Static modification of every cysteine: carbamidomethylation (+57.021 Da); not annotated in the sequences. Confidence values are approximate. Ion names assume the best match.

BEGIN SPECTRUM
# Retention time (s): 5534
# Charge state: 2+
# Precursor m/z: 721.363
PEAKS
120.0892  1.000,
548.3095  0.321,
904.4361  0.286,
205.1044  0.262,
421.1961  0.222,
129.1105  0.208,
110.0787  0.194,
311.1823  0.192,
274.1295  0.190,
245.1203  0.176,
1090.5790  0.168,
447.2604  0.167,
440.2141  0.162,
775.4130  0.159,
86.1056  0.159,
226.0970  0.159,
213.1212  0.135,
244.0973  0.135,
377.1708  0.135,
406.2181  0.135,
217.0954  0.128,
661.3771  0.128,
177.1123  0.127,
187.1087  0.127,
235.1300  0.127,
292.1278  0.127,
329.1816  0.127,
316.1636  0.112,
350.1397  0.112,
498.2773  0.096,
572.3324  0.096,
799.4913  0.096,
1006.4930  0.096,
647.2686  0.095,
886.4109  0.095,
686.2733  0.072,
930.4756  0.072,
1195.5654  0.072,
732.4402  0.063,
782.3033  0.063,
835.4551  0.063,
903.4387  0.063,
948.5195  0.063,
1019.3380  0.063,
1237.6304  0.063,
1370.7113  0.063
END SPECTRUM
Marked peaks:
* 548.3095 = y5
* 205.1044 = b2
* 421.1961 = b4-H2O
* 1090.5790 = y10
* 447.2604 = y4
* 775.4130 = y7
* 661.3771 = y6
* 292.1278 = internal-GFS
* 329.1816 = y3-NH3
* 1237.6304 = y11
Best hit: FGFSVENITTQAK [confident]
Modified residues: none
Bond coverage: 6 of 12
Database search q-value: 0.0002
Precursor neutral mass: 1440.711 Da
Residues the ladder does not order: F1-G2, S4-E6, T10-K13

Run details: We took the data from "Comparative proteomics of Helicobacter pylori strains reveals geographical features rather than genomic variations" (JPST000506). Sample details: organism: Helicobacter pylori. Digestion was done with trypsin.